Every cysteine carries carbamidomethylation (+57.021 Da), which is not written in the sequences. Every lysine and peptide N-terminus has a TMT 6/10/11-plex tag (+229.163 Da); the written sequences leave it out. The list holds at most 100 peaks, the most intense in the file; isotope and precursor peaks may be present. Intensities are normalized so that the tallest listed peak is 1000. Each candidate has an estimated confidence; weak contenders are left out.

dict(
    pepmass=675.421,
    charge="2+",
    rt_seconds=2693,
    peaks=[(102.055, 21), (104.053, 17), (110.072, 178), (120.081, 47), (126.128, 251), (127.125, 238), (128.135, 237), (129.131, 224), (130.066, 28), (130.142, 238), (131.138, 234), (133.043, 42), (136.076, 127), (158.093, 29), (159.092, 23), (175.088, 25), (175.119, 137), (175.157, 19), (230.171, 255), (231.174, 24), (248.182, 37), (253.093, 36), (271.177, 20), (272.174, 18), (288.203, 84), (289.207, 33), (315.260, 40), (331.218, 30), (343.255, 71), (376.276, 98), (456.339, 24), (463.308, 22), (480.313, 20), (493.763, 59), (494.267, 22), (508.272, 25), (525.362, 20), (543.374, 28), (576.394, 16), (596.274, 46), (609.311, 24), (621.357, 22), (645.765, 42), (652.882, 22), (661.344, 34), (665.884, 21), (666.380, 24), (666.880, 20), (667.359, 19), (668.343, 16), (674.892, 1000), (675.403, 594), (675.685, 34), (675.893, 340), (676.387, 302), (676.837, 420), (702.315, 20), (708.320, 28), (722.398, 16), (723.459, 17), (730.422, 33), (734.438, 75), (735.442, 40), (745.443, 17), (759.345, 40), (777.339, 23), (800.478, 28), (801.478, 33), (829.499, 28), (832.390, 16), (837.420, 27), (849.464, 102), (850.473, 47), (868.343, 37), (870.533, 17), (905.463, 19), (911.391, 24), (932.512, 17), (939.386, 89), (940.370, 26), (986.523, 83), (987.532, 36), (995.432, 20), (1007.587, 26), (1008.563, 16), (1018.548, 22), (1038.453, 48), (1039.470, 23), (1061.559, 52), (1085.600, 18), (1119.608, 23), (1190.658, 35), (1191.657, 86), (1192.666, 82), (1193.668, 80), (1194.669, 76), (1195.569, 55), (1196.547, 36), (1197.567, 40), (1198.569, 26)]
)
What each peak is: 376.276 y1 +K, 463.308 y2 +S, 576.394 y3 +L, 723.459 y4 +F, 870.533 y5 +F, 1007.587 y6 +H, 343.255 b1 +I, 480.313 b2 +H, 315.260 a1, 110.072 immonium H, 120.081 immonium F, 230.171 tag ion, 126.128 reporter ion, 127.125 reporter ion, 128.135 reporter ion, 129.131 reporter ion, 130.142 reporter ion, 131.138 reporter ion, 231.174 tag ion M+1
Interpretation: IHFFLSK, probability 0.99
Molecular formula: C61[13C]8H106N12[15N]2O13 | Explained intensity: 29% | Taxon: Rattus norvegicus
Likely interfering peptide: SCGSSCAVHDLIFWR (3+), giving 175.119 y1, 708.320 b5, 734.438 y5, 849.464 y6, 939.386 b7, 986.523 y7, 1038.453 b8

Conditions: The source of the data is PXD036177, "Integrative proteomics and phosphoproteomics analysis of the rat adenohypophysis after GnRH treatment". Species of origin: Rattus norvegicus. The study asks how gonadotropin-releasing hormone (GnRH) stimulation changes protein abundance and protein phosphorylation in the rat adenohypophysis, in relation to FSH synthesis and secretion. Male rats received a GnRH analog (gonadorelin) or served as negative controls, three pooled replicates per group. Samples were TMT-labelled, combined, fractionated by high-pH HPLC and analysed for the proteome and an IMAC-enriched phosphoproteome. Adenohypophysis lysed in 8 M urea, reduced, alkylated, trypsin digested, TMT labelled, high-pH reverse-phase fractionated, IMAC phosphopeptide enrichment; EASY-nLC 1200 nanoLC coupled to Q Exactive HF-X, DDA, MaxQuant. The sample: material: adenohypophysis; multiplexed conditions: negative control and GnRH (gonadorelin) treated. Peptides were generated by digestion with trypsin. Which fragmentation method? HCD.